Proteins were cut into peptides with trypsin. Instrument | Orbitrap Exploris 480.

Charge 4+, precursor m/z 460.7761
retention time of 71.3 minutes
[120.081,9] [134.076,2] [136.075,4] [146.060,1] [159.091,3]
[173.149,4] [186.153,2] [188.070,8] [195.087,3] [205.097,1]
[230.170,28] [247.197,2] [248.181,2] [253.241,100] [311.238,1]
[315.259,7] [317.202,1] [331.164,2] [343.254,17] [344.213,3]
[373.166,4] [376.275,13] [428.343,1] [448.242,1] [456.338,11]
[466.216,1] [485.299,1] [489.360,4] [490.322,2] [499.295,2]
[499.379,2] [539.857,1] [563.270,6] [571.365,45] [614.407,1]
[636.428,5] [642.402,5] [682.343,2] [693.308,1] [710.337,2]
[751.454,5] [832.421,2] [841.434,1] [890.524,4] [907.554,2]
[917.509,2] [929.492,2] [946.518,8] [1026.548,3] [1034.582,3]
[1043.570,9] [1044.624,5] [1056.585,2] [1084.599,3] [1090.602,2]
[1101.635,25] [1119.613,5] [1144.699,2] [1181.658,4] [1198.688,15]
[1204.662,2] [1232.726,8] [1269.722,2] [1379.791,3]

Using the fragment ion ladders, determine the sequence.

The precursor m/z of 460.7761 at charge 4+ translates to a neutral mass of 1839.075 Da.

y series, C-terminal residue first, counted from water plus a proton (19.018):
y1 376.275: +357.257 = K(+229.16)
y2 489.360: +113.085 = L/I
y3 636.428: +147.068 = F
y4 751.454: +115.026 = D
y5 907.554: +156.100 = R
y7 1101.635: +194.081 = perhaps G + H (order unknown)
y8 1198.688: +97.053 = P
y9 1269.722: +71.034 = A
The gap from the last y ion to the whole peptide (MH+) is 570.36, which corresponds to a gap of unknown composition

b ions in order from the N-terminus, measured from a proton (1.007):
b1 343.254: +342.247 = L/I with the terminal +229.16
b2 456.338: +113.084 = L/I
b3 571.365: +115.027 = D
b4 642.402: +71.037 = A
b? 1204.662: +562.260 = a gap of unknown composition
Remaining mass between the last b ion and MH+ - H2O: 617.41 = a gap of unknown composition

So far the sequence reads [TMT6plex]-LLDAP<gap 194.081>RDFLK[TMT6plex], with masses in place of the unread parts. Read L as L or I.

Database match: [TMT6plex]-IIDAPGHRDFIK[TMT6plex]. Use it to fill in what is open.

- GH: calculated 194.080, observed 194.081
The peptide's calculated mass is 1839.077 Da.

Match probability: 99%
Fragment assignments: 571.365 [b3], 230.170 [cleaved tag], 1101.635 [y7], 343.254 [b1], 1198.688 [y8], 376.275 [y1], 456.338 [b2], 120.081 [imm(F)], 315.259 [a1], 563.270 [int PGHRD], 636.428 [y3], 751.454 [y4], 642.402 [b4], 1181.658 [y8-NH3], 489.360 [y2], 890.524 [y5-NH3], 195.087 [int GH], 1084.599 [y7-NH3], 907.554 [y5], 1269.722 [y9], 1204.662 [b9], 710.337 [int PGHRDF], 466.216 [int GHRD], 614.407 [a4], 428.343 [a2], 448.242 [int PGHR]